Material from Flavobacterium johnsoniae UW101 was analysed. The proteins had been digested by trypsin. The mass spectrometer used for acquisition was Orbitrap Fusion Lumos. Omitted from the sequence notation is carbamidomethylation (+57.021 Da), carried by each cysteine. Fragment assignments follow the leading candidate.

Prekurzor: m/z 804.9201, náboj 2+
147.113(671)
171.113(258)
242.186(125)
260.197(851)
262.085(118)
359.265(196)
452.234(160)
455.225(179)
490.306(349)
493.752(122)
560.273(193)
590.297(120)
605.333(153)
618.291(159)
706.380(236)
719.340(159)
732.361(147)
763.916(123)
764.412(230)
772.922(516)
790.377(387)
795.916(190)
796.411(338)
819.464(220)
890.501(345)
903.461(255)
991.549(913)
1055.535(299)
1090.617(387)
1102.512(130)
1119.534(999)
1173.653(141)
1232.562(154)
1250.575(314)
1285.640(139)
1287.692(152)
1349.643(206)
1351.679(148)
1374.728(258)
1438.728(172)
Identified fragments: 1119.534: b10, 991.549: y9, 260.197: y2, 147.113: y1, 772.922: prec-CH4SO++, 790.377: b7, 1090.617: y10, 490.306: y4, 890.501: y8, 796.411: prec-NH3++, 1250.575: b11, 1055.535: b10-CH4SO, 171.113: b1, 1374.728: y13-CH4SO, 903.461: b8, 706.380: y6, 819.464: y7, 1349.643: b12, 359.265: y3, 560.273: b10++, 795.916: prec-H2O++, 455.225: b4-CH4SO, 1438.728: y13, 452.234: b8++, 618.291: b5, 719.340: b6, 1232.562: b11-H2O, 605.333: y5, 1287.692: y12-CH4SO, 1173.653: y11-CH4SO, 1285.640: b12-CH4SO, 1102.512: b10-NH3, 242.186: y2-H2O, 493.752: b9-H2O++, 590.297: a5, 262.085: int. NM[+15.9949]
Sequence: [+42.0106]-KSNM[+15.9949]VTALTDMVIK
Confidence in the match: probable
Could also be: none
Calculated mass: 1607.8263 Da
Share of listed intensity explained: 94%
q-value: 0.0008
Organism: Flavobacterium johnsoniae
Observed mass: 1607.826 Da
Order not fixed by the main ion series: S2-M4